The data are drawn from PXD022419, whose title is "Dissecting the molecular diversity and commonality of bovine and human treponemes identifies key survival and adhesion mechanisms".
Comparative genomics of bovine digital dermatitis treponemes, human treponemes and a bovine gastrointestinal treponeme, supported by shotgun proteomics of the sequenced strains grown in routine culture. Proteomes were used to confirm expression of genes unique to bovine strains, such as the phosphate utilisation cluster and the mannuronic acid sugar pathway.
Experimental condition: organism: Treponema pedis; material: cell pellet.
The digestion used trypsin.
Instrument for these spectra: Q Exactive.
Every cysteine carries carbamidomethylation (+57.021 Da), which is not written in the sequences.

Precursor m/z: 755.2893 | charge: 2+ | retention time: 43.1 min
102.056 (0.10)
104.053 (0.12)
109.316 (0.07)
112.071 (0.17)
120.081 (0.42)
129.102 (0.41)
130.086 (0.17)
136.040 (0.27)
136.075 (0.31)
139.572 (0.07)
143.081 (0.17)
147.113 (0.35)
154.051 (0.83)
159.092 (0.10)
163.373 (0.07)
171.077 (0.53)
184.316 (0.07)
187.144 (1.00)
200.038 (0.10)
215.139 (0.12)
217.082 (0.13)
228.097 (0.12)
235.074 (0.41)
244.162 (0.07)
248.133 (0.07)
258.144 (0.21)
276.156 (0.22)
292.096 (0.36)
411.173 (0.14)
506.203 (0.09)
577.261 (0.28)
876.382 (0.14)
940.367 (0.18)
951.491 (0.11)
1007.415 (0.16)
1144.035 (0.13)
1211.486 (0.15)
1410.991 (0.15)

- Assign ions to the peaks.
  y1 +K	147.113
y2 +E	276.156
y4 +WD	577.261
y7 +M[Oxidation]SE	940.367
b2 +SM[Oxidation]	235.074
b3 +G	292.096
y1-H2O	129.102
y1-NH3	130.086
y2-H2O	258.144
y8-CH4SO	1007.415
b2-CH4SO	171.077
b3-CH4SO	228.097
b5-CH4SO	506.203
E immonium	102.056
M immonium	104.053
F immonium	120.081
W immonium	159.092

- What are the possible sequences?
  SM[Oxidation]GFMM[Oxidation]SEWDEK, 95%

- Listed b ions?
  b2 and b3.

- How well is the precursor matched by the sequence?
  The deviation from the calculated m/z of 755.2884 is +1.2 ppm.

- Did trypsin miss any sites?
  Count: 0.